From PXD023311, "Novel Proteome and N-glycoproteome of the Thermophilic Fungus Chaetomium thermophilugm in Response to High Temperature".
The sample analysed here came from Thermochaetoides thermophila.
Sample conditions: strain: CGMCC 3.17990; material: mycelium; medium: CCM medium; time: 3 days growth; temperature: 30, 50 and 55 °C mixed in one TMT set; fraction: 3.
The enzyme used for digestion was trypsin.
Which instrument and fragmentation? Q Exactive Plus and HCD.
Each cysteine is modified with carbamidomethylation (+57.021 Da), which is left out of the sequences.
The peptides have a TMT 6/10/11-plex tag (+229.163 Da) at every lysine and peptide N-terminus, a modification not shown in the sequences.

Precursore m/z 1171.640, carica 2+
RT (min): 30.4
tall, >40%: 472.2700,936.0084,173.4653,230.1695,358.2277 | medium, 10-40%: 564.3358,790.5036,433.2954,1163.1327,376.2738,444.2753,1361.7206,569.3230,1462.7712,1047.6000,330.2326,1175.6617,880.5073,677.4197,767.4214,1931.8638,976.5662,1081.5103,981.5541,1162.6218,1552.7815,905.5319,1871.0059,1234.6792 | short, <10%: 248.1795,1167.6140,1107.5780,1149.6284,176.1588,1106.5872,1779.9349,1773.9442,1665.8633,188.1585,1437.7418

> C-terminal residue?
Lysine, i.e. K.

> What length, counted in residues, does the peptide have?
It contains 18 residues.

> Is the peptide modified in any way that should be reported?
None to report.

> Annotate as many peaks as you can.
mz,ion
376.2738,y1 +K
433.2954,y2 +G
564.3358,y3 +M
677.4197,y4 +I
790.5036,y5 +L
905.5319,y6 +D
976.5662,y7 +A
1047.6000,y8 +A
1175.6617,y9 +Q
1361.7206,y11 +GE
1462.7712,y12 +T
1773.9442,y15 +PTL
1871.0059,y16 +P
936.0084,y16^2+
358.2277,b1 +Q
472.2700,b2 +N
569.3230,b3 +P
767.4214,b5 +PT
880.5073,b6 +L
981.5541,b7 +T
1167.6140,b9 +GE
1437.7418,b12 +QAA
1552.7815,b13 +D
1665.8633,b14 +L
330.2326,a1
444.2753,a2
1163.1327,p-NH3^2+
230.1695,intact tag

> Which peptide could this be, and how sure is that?
QNPPTLTGEQAADLIMGK [99%]

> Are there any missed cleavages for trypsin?
None were missed.

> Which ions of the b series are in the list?
b1, b2, b3, b5, b6, b7, b9, b12, b13 and b14.